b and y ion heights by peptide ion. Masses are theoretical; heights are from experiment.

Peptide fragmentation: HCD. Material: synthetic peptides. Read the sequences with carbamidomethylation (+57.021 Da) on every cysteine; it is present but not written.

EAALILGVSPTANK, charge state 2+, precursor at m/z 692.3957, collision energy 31
147.113  11 (y1)
201.087  26 (b2)
261.156  12 (y2)
272.124  83 (b3)
332.193  9 (y3)
358.701  1 (y7^2)
385.208  68 (b4)
433.241  4 (y4)
498.292  20 (b5)
500.295  1 (y10^2)
530.293  54 (y5)
556.837  2 (y11^2)
611.376  1 (b6)
617.325  41 (y6)
668.398  3 (b7)
716.394  18 (y7)
767.466  1 (b8)
773.415  77 (y8)
886.499  100 (y9)
999.583  32 (y10)
1112.667  6 (y11)
1183.704  1 (y12)
1254.742  1 (y13)

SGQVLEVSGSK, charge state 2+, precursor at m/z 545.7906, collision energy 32
145.061  33 (b2)
147.113  28 (y1)
234.145  6 (y2)
273.119  79 (b3)
291.166  13 (y3)
372.188  36 (b4)
378.198  31 (y4)
473.764  1 (y9^2)
477.267  29 (y5)
485.272  5 (b5)
606.309  41 (y6)
719.393  100 (y7)
800.415  4 (b8)
818.462  57 (y8)
857.436  1 (b9)
944.468  1 (b10)
946.520  4 (y9)
1003.542  2 (y10)

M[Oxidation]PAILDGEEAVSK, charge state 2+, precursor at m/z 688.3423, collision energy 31
147.113  100 (y1)
234.145  75 (y2)
245.095  80 (b2)
316.133  67 (b3)
333.213  39 (y3)
360.182  18 (y7^2)
404.250  19 (y4)
429.217  75 (b4)
533.293  15 (y5)
542.301  27 (b5)
614.825  10 (y12^2)
662.336  39 (y6)
719.357  30 (y7)
834.384  57 (y8)
947.468  92 (y9)
972.434  2 (b9)
1043.471  14 (b10)
1060.552  95 (y10)
1131.589  26 (y11)
1229.572  10 (b12)

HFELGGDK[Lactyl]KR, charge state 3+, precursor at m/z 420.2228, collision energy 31
175.119  100 (y1)
252.169  30 (y3^2)
285.135  10 (b2)
292.645  1 (b5^2)
303.214  3 (y2)
309.682  1 (y4^2)
338.193  10 (y5^2)
366.704  8 (y6^2)
414.177  7 (b3)
423.246  5 (y7^2)
487.767  2 (y8^2)
503.330  5 (y3)
527.261  2 (b4)
561.301  8 (y9^2)
618.357  1 (y4)
641.304  3 (b6)
732.400  9 (y6)
756.331  4 (b7)
845.484  2 (y7)
974.527  1 (y8)

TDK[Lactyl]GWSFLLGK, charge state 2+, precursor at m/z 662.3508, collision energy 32
147.113  51 (y1)
204.134  100 (y2)
217.082  34 (b2)
317.218  13 (y3)
374.169  6 (b6^2)
417.198  62 (b3)
430.302  9 (y4)
454.255  6 (y8^2)
554.313  18 (y9^2)
577.371  90 (y5)
589.298  6 (b10^2)
664.403  40 (y6)
850.482  13 (y7)
894.399  3 (b7)
907.504  54 (y8)
1107.620  24 (y9)

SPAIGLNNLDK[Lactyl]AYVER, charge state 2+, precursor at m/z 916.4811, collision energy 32
175.119  54 (y1)
185.092  40 (b2)
256.129  100 (b3)
304.162  19 (y2)
369.213  22 (b4)
403.230  12 (y3)
426.235  26 (b5)
533.282  1 (y8^2)
539.319  15 (b6)
566.293  33 (y4)
598.320  1 (b11^2)
637.330  17 (y5)
653.362  6 (b7)
837.446  13 (y6)
872.965  2 (y15^2)
880.489  13 (b9)
952.473  50 (y7)
995.516  4 (b10)
1065.557  17 (y8)
1179.600  11 (y9)
1195.632  2 (b11)
1293.643  53 (y10)
1406.727  24 (y11)
1463.749  73 (y12)
1576.833  7 (y13)
1647.870  5 (y14)

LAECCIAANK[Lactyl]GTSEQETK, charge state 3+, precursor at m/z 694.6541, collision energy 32
147.113  58 (y1)
185.128  48 (b2)
248.160  19 (y2)
361.172  6 (y6^2)
377.203  16 (y3)
411.696  6 (y7^2)
440.206  4 (y8^2)
505.262  24 (y4)
540.264  7 (y9^2)
634.304  13 (y5)
721.336  27 (y6)
747.316  14 (b6)
822.384  26 (y7)
853.380  1 (b15^2)
879.405  100 (y8)
889.391  1 (b8)
949.417  6 (y16^2)
1003.434  15 (b9)
1193.564  1 (y10)
1264.602  3 (y11)

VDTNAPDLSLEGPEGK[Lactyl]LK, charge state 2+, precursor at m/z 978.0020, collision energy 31
147.113  20 (y1)
215.103  28 (b2)
260.197  12 (y2)
316.150  17 (b3)
430.193  17 (b4)
460.313  6 (y3)
501.230  53 (b5)
517.334  25 (y4)
727.891  14 (y13^2)
743.430  17 (y6)
763.409  11 (y14^2)
800.451  100 (y7)
826.394  8 (b8)
929.494  44 (y8)
1026.510  3 (b10)
1042.578  31 (y9)
1129.610  55 (y10)
1155.553  1 (b11)
1212.574  6 (b12)
1242.694  19 (y11)
1357.721  16 (y12)
1454.774  94 (y13)
1495.691  2 (b15)
1525.811  10 (y14)
1639.854  3 (y15)

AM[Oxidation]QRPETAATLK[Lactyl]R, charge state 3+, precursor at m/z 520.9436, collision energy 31
175.119  29 (y1)
188.121  1 (y2^2)
219.080  25 (b2)
244.663  6 (y3^2)
252.123  7 (b4^2)
295.187  11 (y4^2)
300.650  2 (b5^2)
330.706  4 (y5^2)
347.138  6 (b3)
365.171  8 (b6^2)
366.224  1 (y6^2)
375.235  37 (y2)
415.695  29 (b7^2)
416.748  1 (y7^2)
451.213  20 (b8^2)
486.732  4 (b9^2)
488.319  54 (y3)
503.239  14 (b4)
529.796  2 (y9^2)
537.256  4 (b10^2)
589.367  91 (y4)
607.846  22 (y10^2)
660.404  82 (y5)
671.875  100 (y11^2)
729.335  17 (b6)
731.441  27 (y6)
745.393  12 (y12^2)
830.383  14 (b7)
832.489  12 (y7)
901.420  10 (b8)
961.531  3 (y8)
972.457  5 (b9)
1058.584  6 (y9)
1073.504  2 (b10)
1186.589  1 (b11)

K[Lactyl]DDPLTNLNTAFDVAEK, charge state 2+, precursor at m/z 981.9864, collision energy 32
147.113  75 (y1)
276.155  58 (y2)
316.150  26 (b2)
347.193  33 (y3)
431.177  100 (b3)
446.261  25 (y4)
485.248  3 (b8^2)
528.230  4 (b4)
554.288  4 (y10^2)
561.288  23 (y5)
628.312  2 (b11^2)
641.314  9 (b5)
701.846  9 (b12^2)
708.356  20 (y6)
766.901  11 (y14^2)
779.393  5 (y7)
824.415  34 (y15^2)
856.405  21 (b7)
994.484  53 (y9)
1107.568  20 (y10)
1221.611  17 (y11)
1322.659  13 (y12)
1532.796  19 (y14)
1816.860  3 (b16)

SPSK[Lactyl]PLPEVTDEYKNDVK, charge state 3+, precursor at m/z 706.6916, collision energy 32
147.113  100 (y1)
181.108  1 (y3^2)
185.092  22 (b2)
246.181  49 (y2)
272.124  12 (b3)
341.692  5 (b6^2)
361.208  1 (y3)
390.219  7 (b7^2)
472.240  42 (b4)
475.251  5 (y4)
505.743  1 (y8^2)
556.267  14 (y9^2)
569.293  2 (b5)
603.346  5 (y5)
682.377  14 (b6)
718.849  67 (y12^2)
758.364  1 (b13^2)
766.409  2 (y6)
779.430  2 (b7)
823.917  19 (y14^2)
895.452  10 (y7)
908.472  8 (b8)
923.975  1 (y15^2)
967.491  1 (y16^2)
1007.541  4 (b9)
1010.479  7 (y8)
1111.527  12 (y9)
1210.595  16 (y10)
1339.638  7 (y11)
1436.690  15 (y12)
1549.774  2 (y13)
1646.827  1 (y14)

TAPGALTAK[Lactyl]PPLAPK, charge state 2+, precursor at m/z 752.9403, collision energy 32
147.113  9 (y1)
173.092  6 (b2)
244.166  49 (y2)
270.145  1 (b3)
315.203  14 (y3)
398.203  4 (b5)
511.287  14 (b6)
525.340  5 (y5)
539.301  2 (b11^2)
554.342  2 (y10^2)
612.335  3 (b7)
618.372  1 (y12^2)
622.392  100 (y6)
666.898  38 (y13^2)
702.417  4 (y14^2)
822.508  14 (y7)
893.545  23 (y8)
994.593  28 (y9)
1107.677  13 (y10)
1178.714  3 (y11)
1235.736  4 (y12)
1332.789  6 (y13)

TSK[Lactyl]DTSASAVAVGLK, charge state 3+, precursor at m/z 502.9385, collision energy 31
147.113  54 (y1)
189.087  10 (b2)
244.166  9 (y5^2)
260.197  9 (y2)
293.700  7 (y6^2)
317.218  24 (y3)
372.734  5 (y8^2)
389.203  15 (b3)
408.253  4 (y9^2)
416.287  15 (y4)
425.693  6 (b8^2)
487.324  100 (y5)
504.230  33 (b4)
586.392  91 (y6)
605.278  8 (b5)
657.429  29 (y7)
692.310  24 (b6)
703.380  11 (y14^2)
744.461  53 (y8)
763.347  15 (b7)
815.499  7 (y9)
1003.578  3 (y11)